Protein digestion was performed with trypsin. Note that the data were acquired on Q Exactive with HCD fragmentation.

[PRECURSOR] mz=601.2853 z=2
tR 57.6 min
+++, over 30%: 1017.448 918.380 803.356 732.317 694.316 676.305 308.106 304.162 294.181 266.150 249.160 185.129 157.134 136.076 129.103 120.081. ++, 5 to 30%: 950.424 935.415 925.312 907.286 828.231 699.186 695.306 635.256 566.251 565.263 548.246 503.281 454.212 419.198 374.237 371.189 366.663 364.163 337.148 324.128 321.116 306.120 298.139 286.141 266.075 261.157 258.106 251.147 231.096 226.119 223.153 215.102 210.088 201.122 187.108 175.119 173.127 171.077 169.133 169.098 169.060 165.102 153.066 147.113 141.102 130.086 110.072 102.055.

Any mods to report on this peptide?
Modifications to report: none.

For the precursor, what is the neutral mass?
(m/z − 1.00728) × 2 = 1200.556 Da.

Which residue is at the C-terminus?
R, that is, arginine.

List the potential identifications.
AIVDAPTDDER (confidence 0.90)

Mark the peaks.
102.055 = immonium E; 157.134 = a2; 175.119 = y1; 185.129 = b2; 286.141 = int(VDA); 304.162 = y2; 366.663 = y6(2+); 732.317 = y6; 803.356 = y7; 918.380 = y8; 1017.448 = y9

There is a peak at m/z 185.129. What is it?
m/z 185.129 is assigned as b2, that is, the first 2 residues (AI), charge 1+.